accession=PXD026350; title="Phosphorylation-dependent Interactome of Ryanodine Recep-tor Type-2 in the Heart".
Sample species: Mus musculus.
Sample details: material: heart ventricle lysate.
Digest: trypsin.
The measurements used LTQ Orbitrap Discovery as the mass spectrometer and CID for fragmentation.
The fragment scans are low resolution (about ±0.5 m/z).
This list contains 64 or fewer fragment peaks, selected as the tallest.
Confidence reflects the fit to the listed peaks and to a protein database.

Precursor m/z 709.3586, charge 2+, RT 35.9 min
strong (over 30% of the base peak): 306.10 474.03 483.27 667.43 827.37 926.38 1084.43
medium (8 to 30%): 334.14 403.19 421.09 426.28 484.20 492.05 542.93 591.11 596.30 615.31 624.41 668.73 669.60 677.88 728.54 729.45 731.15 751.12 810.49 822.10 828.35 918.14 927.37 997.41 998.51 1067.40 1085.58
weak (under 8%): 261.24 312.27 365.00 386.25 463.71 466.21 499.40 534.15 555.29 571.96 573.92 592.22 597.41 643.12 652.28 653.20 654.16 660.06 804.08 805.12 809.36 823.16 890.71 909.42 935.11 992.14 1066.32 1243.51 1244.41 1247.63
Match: [Carbamidomethyl]-LYSAVC[Carbamidomethyl]ALGNHR (strong)
Modified residues: carbamidomethylation on the N-terminus and carbamidomethylation on C6
Chemical formula: C60H96N20O18S
Intensity explained: 82%
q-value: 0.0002
Organism: Mus musculus
Measured neutral mass: 1416.703 Da
Annotated peaks:
m/z 312.27: y2 +HR
m/z 426.28: y3 +N
m/z 483.27: y4 +G
m/z 596.30: y5 +L
m/z 667.43: y6 +A
m/z 827.37: y7 +C[Carbamidomethyl]
m/z 926.38: y8 +V
m/z 463.71: y8++
m/z 997.41: y9 +A
m/z 499.40: y9++
m/z 1084.43: y10 +S
m/z 542.93: y10++
m/z 1247.63: y11 +Y
m/z 624.41: y11++
m/z 334.14: b2 +[Carbamidomethyl]-LY
m/z 421.09: b3 +S
m/z 492.05: b4 +A
m/z 591.11: b5 +V
m/z 751.12: b6 +C[Carbamidomethyl]
m/z 822.10: b7 +A
m/z 1243.51: b11
m/z 466.21: y4-NH3
m/z 809.36: y7-H2O
m/z 909.42: y8-NH3
m/z 1066.32: y10-H2O
m/z 1067.40: y10-NH3
m/z 615.31: y11-H2O++
m/z 403.19: b3-H2O
m/z 474.03: b4-H2O
m/z 306.10: a2
m/z 484.20: y4 iso1
m/z 592.22: b5 iso1
m/z 597.41: y5 iso1
m/z 823.16: b7 iso1
m/z 828.35: y7 iso1
m/z 927.37: y8 iso1
m/z 998.51: y9 iso1
m/z 1085.58: y10 iso1
m/z 1244.41: b11 iso1